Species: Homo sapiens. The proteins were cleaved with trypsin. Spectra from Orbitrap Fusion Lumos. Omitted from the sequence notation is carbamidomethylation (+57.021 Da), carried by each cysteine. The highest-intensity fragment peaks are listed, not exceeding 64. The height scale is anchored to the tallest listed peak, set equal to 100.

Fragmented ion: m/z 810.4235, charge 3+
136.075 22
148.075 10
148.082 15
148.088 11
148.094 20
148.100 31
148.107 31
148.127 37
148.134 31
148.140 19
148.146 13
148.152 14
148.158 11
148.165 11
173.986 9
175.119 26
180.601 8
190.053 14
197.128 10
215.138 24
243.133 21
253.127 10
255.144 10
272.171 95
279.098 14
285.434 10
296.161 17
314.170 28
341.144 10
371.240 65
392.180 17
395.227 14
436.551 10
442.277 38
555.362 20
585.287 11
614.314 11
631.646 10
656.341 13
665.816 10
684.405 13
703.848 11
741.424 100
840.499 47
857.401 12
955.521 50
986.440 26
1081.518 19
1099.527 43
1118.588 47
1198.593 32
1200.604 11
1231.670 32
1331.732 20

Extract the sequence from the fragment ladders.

Precursor neutral mass is 2428.249 Da (m/z 810.4235, charge state 3+).

y series, read from the C-terminus, beginning at water plus a proton (19.018):
y1 175.119: +156.101 = R
y2 272.171: +97.052 = P
y3 371.240: +99.069 = V
y4 442.277: +71.037 = A
y5 555.362: +113.085 = L/I
y6 684.405: +129.043 = E
y7 741.424: +57.019 = G
y8 840.499: +99.075 = V
y9 955.521: +115.022 = D
y10 1118.588: +163.067 = Y
y11 1231.670: +113.082 = L/I
Beyond the last y ion, up to the whole peptide (MH+): 1197.59 = an unresolved gap

b ions: N-terminus first, starting mass one proton (1.007):
b2 243.133: +242.126 = a gap that fits E + L/I, or K + N (order open)
b3 314.170: +71.037 = A
b ion 585.287: +271.117 = a gap that fits D + R (order open)
b ion 986.440: +401.153 = an unresolved gap
b ion 1099.527: +113.087 = L/I
b ion 1198.593: +99.066 = V

So far the sequence reads {242.126}A{271.117}{401.153}LVLYDVGELAVPR, with masses in place of the unread parts. L stands for leucine or isoleucine, which have the same mass.

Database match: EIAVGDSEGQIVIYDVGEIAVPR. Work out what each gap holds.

The gap of 242.126 is EI, calculated 242.127.
The gap of 271.117 is VGD, calculated 271.117.
The gap of 401.153 is SEGQ, calculated 401.155.
The whole peptide comes to 2428.249 Da, against 2428.249 measured.

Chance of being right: 99%
Annotation: 741.424 is y7+ | 272.171 is y2+ | 371.240 is y3+ | 955.521 is y9+ | 840.499 is y8+ | 1118.588 is y10+ | 1099.527 is b11+ | 442.277 is y4+ | 1198.593 is b12+ | 1231.670 is y11+ | 314.170 is b3+ | 175.119 is y1+ | 986.440 is b10+ | 215.138 is a2+ | 136.075 is imm. Y | 243.133 is b2+ | 555.362 is y5+ | 1081.518 is b11-H2O+ | 296.161 is b3-H2O+ | 392.180 is internal IYD | 395.227 is b4-H2O+ | 279.098 is internal YD | 684.405 is y6+ | 585.287 is b6+ | 255.144 is y2-NH3+ | 197.128 is internal VP